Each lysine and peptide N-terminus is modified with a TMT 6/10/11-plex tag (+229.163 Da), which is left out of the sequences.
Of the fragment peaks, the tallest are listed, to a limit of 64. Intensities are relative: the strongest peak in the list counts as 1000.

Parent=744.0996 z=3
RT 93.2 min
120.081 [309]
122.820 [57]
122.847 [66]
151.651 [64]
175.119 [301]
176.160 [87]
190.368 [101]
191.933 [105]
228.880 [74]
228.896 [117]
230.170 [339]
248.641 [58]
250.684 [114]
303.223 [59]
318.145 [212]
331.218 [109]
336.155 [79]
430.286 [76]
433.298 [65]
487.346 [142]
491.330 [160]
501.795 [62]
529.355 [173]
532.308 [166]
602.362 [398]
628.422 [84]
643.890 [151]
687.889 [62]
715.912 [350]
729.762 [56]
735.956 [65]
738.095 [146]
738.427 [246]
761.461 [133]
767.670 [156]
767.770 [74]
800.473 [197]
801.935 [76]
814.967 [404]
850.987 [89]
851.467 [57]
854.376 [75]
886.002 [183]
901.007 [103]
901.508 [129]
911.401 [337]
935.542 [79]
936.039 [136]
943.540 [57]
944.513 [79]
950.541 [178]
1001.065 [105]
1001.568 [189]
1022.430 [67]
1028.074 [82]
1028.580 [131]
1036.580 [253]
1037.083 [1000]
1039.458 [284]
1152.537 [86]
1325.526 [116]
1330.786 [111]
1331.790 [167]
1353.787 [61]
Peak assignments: y(1) +R (175.119), y(6) (602.362), y(9) +LND (944.513), y(11)++ +KE (715.912), y(13)++ +GD (801.935), y(14)++ +V (851.467), y(15)++ +V (901.007), y(16)++ +V (950.541), b(1) +T (331.218), b(2) +V (430.286), b(3) +V (529.355), b(4) +V (628.422), b(6) +GD (800.473), b(8)++ +KE (643.890), b(11)++ +LND (814.967), b(13)++ +AA (886.002), b(14)++ +V (935.542), b(16)++ +SV (1028.580), a(1) (303.223), prec-H2O+++ (738.095), prec-NH3+++ (738.427), whole tag (230.170), y(15)++ M+1 (901.508), b(14)++ M+1 (936.039)
Peptide: TVVVGDKELNDAAVSVR
Confidence: 0.99
Molecular formula: C91[13C]8H170N24[15N]2O31; Matched intensity: 43%; Organism: Lacticaseibacillus rhamnosus; Precursor neutral mass: 2229.277 Da; Residues whose order the peaks leave open: G5-D6, K7-E8, L9-D11, S15-V16

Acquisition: The biological material was derived from Lacticaseibacillus rhamnosus. The protein sample was treated with trypsin for digestion. Fragmentation type: HCD.